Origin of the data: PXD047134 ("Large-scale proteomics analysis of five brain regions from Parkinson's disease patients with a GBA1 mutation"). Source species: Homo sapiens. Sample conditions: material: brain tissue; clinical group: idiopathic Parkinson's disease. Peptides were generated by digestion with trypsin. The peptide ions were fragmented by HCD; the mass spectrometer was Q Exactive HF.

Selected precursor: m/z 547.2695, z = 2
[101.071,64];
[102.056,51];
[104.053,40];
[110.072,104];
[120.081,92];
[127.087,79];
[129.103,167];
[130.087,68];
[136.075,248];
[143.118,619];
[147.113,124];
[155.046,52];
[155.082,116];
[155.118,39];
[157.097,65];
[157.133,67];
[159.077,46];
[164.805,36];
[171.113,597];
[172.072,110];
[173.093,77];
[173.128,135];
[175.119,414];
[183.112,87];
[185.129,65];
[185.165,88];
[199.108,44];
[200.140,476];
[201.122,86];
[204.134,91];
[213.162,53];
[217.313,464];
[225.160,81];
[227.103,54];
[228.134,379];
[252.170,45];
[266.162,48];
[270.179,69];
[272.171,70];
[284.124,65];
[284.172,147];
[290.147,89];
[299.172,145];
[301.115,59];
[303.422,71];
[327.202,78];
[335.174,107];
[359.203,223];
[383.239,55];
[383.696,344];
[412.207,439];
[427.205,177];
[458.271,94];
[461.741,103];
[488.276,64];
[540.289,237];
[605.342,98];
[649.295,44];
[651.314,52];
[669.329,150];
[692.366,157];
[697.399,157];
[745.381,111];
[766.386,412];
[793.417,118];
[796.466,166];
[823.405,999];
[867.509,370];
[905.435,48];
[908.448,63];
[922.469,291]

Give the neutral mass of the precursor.
It is 1092.524 Da, since (m/z − 1.00728) × 2 gives that value.

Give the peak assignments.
{"y1": 175.12, "y3": 359.20, "y4": 458.27, "y5": 605.34, "y6": 692.37, "y7": 793.42, "y8": 922.47, "y8 2+": 461.74, "b2": 172.07, "b3": 301.12, "y8-NH3": 905.44, "b2-NH3": 155.05, "immonium E": 102.06, "immonium F": 120.08}

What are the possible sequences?
GNETSFVPSR
Estimated probability: 0.99
Likely co-fragmented peptide: GLVGPELHDR/2 at m/z 546.79, with b2 171.11, b3 270.18, y2 290.15, b4 327.20, y3 427.21, y4 540.29, y5 669.33, y6 766.39, y7 823.41